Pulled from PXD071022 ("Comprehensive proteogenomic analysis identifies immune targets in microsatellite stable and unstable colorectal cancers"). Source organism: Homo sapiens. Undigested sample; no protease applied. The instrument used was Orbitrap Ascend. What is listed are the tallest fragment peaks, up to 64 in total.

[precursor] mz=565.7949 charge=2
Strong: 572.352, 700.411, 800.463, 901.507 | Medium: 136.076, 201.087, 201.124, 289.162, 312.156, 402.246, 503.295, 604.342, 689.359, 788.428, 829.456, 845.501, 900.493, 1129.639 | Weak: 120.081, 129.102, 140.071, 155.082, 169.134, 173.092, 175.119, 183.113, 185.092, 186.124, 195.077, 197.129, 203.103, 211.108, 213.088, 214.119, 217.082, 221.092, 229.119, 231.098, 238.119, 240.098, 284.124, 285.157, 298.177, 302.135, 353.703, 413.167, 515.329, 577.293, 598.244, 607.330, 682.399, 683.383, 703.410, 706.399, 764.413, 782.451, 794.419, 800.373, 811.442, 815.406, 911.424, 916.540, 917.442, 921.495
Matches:
1. ETAEQGLLNR	0.99
Theoretical neutral mass: 1129.5728 Da | Backbone bonds with an ion: 8 of 9 | Neutral mass: 1129.575 Da | Residues whose order the peaks leave open: E1-T2
Fragment matches: 572.352 y_5+; 700.411 y_6+; 829.456 y_7+; 900.493 y_8+; 402.246 y_3+; 289.162 y_2+; 175.119 y_1+; 683.383 y_6-NH3+; 413.167 b_4-H2O+; 515.329 y_4+; 598.244 b_6-H2O+; 213.088 b_2-H2O+; 203.103 a_2+; 811.442 y_7-H2O+; 284.124 b_3-H2O+; 231.098 b_2+; 302.135 b_3+
Likely also present: EVTPVTGASLR [z=2] - 229.119 b_2+; 503.295 y_5+; 604.342 y_6+; 703.410 y_7+; 800.463 y_8+; 901.507 y_9+